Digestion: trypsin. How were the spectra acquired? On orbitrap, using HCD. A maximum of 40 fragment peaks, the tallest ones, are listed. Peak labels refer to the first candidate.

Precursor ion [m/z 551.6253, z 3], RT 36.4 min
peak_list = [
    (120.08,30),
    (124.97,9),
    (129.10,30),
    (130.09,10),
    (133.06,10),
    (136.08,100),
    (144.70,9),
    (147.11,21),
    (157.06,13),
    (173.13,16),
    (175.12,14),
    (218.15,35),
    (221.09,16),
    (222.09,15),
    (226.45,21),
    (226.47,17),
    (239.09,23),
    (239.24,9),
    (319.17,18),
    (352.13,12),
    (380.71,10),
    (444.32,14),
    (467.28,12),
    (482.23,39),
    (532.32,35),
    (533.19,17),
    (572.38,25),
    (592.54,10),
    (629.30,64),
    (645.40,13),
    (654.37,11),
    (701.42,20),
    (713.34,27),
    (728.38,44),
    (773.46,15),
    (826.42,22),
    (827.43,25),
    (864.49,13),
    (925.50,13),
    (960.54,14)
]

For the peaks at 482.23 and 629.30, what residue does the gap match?
A gap of 147.07 fits phenylalanine (F), residue mass 147.07.

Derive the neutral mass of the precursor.
The expression (m/z − 1.00728) × 3 evaluates to 1651.854 Da.

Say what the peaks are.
[(120.08, "Imm-F"), (136.08, "Imm-Y"), (175.12, "y1"), (319.17, "y3"), (482.23, "y4"), (629.30, "y5"), (713.34, "b7"), (728.38, "y6"), (826.42, "b8"), (827.43, "y7"), (925.50, "b9")]

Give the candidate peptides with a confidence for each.
AVKPDDSLVVFYGSR (confidence 99%)

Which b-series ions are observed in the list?
b7, b8 and b9.

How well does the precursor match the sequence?
-1.8 ppm, based on a calculated m/z of 551.6263.

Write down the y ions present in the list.
y1, y3, y4, y5, y6 and y7.

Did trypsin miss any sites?
No missed cleavages.